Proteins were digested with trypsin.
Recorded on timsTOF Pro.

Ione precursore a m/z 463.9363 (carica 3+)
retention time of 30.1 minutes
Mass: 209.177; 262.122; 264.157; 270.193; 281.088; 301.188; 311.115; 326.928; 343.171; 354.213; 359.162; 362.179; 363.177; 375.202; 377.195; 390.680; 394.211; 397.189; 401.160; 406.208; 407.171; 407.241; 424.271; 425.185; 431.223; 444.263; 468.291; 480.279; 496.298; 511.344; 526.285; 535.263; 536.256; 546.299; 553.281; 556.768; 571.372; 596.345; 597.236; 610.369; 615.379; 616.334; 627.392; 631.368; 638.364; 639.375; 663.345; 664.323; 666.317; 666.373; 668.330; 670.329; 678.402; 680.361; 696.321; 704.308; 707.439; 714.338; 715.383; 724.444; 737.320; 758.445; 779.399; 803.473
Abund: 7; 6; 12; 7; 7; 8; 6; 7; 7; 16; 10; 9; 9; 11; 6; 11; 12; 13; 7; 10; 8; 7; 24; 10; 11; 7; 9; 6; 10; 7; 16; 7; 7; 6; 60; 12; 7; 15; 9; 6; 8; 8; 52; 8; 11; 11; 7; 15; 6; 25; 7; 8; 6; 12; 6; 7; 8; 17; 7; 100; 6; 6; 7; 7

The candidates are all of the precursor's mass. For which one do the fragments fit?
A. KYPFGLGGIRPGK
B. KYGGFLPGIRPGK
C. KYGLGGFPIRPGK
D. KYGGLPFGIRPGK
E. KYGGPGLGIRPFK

(B)
Matched b and y ions stand at 3 for A, 7 for B, 2 for C, 5 for D and 2 for E.

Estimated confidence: confident
Annotated peaks: 301.188 -> y3 +PGK; 627.392 -> y6 +GIR; 724.444 -> y7 +P; 631.368 -> y12++; 406.208 -> b4; 553.281 -> b5 +F; 666.373 -> b6 +L; 610.369 -> y6-NH3; 354.213 -> y7-NH3++; 535.263 -> b5-H2O; 536.256 -> b5-NH3; 638.364 -> a6; 375.202 -> internal GGFL; 424.271 -> internal PGIR; 425.185 -> internal YGGF